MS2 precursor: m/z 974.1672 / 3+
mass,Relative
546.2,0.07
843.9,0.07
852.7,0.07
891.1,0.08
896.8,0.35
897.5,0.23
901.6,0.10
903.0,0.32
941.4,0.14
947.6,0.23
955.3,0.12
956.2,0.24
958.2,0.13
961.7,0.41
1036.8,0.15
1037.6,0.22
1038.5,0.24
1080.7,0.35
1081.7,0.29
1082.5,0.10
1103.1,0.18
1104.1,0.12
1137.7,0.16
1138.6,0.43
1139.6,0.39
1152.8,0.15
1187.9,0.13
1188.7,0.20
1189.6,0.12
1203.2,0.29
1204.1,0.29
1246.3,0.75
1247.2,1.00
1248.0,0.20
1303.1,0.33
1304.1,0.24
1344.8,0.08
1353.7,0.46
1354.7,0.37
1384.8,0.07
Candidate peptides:
1) VLTLSEDSPYETLHSFISNAVAPFFK[Label:13C(6)15N(2)] (prob. 90%)
Modifications: a heavy SILAC label on K26
Chemical formula: C130[13C]6H202N28[15N]2O41
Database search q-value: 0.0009
Order not shown by the fragments: L2-L4, S5-S8, P9-E11, T12-S18, N19-A20, P23-K26
Peak annotations:
546.2,y4
901.6,y8
843.9,y15^2
1038.5,y18^2
1248.0,y22^2
941.4,y25^3
1103.1,b20^2
1152.8,b21^2
958.2,b17-H2O^2

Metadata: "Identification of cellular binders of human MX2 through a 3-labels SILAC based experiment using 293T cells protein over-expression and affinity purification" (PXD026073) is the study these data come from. The material is from Homo sapiens. Sample details: strain: 293T; material: cell lysate; extract: streptavidin affinity purification. The protein sample was treated with trypsin for digestion. Spectra were acquired on LTQ Orbitrap Velos. Expect fragment mass errors of up to 0.5 m/z.